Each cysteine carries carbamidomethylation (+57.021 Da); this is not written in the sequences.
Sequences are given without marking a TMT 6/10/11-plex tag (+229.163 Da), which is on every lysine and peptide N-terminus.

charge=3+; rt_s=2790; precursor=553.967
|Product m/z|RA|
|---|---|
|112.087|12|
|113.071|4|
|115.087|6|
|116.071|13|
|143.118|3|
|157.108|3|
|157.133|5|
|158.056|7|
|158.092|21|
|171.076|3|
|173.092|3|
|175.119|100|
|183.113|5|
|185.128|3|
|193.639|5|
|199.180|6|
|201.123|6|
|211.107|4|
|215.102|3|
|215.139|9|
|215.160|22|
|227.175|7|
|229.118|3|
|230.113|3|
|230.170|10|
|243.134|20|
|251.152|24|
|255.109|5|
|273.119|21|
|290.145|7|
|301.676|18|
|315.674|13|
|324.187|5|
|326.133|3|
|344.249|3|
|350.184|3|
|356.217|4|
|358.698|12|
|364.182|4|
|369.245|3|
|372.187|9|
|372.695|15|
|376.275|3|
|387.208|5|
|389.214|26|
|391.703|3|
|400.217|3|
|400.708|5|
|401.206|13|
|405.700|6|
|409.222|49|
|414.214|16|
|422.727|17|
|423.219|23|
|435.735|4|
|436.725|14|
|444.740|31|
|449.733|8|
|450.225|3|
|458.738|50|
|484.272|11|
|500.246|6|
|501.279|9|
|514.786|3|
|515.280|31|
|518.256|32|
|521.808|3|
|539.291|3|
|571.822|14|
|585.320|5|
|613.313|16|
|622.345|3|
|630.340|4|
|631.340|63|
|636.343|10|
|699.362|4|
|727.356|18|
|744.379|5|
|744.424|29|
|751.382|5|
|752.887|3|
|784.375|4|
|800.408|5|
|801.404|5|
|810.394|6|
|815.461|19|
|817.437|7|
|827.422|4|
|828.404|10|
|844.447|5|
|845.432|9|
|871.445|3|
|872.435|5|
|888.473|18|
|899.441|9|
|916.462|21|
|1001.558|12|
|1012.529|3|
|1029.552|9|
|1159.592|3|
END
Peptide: RDENTAILEVDR, 0.99
Theoretical neutral mass: 1658.8791 Da | Matched intensity: 71% | Bonds covered: 11 of 11 | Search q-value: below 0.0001 | Observed mass: 1658.879 Da
Fragment matches: 175.119 [y1 +R], 290.145 [y2 +D], 389.214 [y3 +V], 518.256 [y4 +E], 631.340 [y5 +L], 744.424 [y6 +I], 815.461 [y7 +A], 1159.592 [y10 +ENT], 193.639 [b1^2+ +R], 251.152 [b2^2+ +D], 630.340 [b3 +E], 315.674 [b3^2+], 744.379 [b4 +N], 372.695 [b4^2+], 845.432 [b5 +T], 423.219 [b5^2+], 916.462 [b6 +A], 458.738 [b6^2+], 1029.552 [b7 +I], 515.280 [b7^2+], 571.822 [b8^2+ +L], 636.343 [b9^2+ +E], 157.108 [y1-H2O], 158.092 [y1-NH3], 273.119 [y2-NH3], 372.187 [y3-NH3], 500.246 [y4-H2O], 484.272 [b2-NH3], 613.313 [b3-NH3], 727.356 [b4-NH3], 364.182 [b4-NH3^2+], 827.422 [b5-H2O], 828.404 [b5-NH3], 414.214 [b5-H2O^2+], 899.441 [b6-NH3], 449.733 [b6-H2O^2+], 450.225 [b6-NH3^2+], 1012.529 [b7-NH3], 817.437 [a5], 888.473 [a6], 1001.558 [a7], 157.133 [internal AI-CO], 173.092 [internal TA], 185.128 [internal AI], 199.180 [internal IL-CO], 201.123 [internal EV-CO], 211.107 [internal EV-H2O], 215.102 [internal VD], 215.139 [internal LE-CO], 227.175 [internal IL], 229.118 [internal EV], 243.134 [internal LE], 356.217 [internal ILE], 400.217 [internal NTAI], 112.087 [imm(R-NH3)], 230.170 [cleaved tag]

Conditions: organism=Drosophila melanogaster. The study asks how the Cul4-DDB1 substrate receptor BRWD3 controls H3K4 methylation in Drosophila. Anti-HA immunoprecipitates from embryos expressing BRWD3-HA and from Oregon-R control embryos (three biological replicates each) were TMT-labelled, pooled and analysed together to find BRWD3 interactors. Experimental condition: material: embryos; time: 18-24 h after egg laying; extract: anti-HA immunoprecipitation; mixed conditions: BRWD3-HA IP and Oregon-R control IP, 3 replicates each. For digestion, trypsin was used. Recorded with HCD fragmentation (instrument: Orbitrap Fusion).